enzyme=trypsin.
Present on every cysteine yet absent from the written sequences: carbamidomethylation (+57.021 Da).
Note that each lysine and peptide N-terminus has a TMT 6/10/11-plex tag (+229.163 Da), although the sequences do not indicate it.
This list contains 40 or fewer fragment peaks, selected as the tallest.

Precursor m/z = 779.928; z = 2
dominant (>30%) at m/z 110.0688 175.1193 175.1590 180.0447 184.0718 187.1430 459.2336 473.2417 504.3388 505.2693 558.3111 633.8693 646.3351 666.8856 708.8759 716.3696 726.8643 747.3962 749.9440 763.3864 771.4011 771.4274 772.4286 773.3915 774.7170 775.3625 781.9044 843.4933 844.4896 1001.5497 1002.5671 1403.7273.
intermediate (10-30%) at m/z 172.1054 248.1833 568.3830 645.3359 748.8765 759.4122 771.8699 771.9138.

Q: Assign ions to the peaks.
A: y2 at 504.3388, y6 at 843.4933, y8 at 1001.5497, b2 at 459.2336, b3 at 558.3111, b4 at 645.3359, b5 at 716.3696, precursor-NH3^2 at 771.4274

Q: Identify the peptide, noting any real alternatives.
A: {"NDVSAPGNAQK": "confident"}

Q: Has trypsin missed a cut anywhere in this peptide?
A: The peptide contains none.

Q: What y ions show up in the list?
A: y2, y6 and y8.